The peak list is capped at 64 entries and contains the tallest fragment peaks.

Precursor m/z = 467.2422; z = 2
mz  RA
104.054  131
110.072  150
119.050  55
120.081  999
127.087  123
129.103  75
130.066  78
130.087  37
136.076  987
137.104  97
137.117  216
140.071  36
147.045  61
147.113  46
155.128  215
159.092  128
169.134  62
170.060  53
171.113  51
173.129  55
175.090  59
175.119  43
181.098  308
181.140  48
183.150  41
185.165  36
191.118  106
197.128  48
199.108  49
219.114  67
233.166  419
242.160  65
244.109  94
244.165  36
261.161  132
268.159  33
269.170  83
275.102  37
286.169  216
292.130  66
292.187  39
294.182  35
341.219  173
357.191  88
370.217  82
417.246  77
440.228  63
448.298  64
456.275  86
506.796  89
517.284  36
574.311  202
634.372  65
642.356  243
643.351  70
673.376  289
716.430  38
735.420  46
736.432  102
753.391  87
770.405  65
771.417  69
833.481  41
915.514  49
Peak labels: 155.128 = y1 +K[+8.0142] | 286.169 = y2 +M | 456.275 = y4 +GI | 642.356 = y5 +W | 292.130 = b2 +YQ | 137.117 = y1-H2O | 268.159 = y2-H2O | 753.391 = y6-NH3 | 275.102 = b2-NH3 | 357.191 = int. WGI | 104.054 = Imm-M | 136.076 = Imm-Y | 159.092 = Imm-W
Putative peptide: YQWGIMK[+8.0142]
Match confidence: 99%
Next best: nothing close
Mods: a heavy SILAC label on K7
Calculated mass: 932.4670 Da
Precursor mass error: +3.1 ppm
From protein: Leucine--tRNA ligase, cytoplasmic (LARS1, Q9P2J5)
Location: 156-162
Residues the ladder does not order: Y1-Q2, G4-I5

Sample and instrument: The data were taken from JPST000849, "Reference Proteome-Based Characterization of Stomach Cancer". The origin of the sample is Homo sapiens. Sample conditions: strain: SNU-16; material: cells; health: stomach cancer; fraction: fraction 6. The digestion used trypsin. Tandem mass spectra were obtained on Q Exactive by means of HCD fragmentation.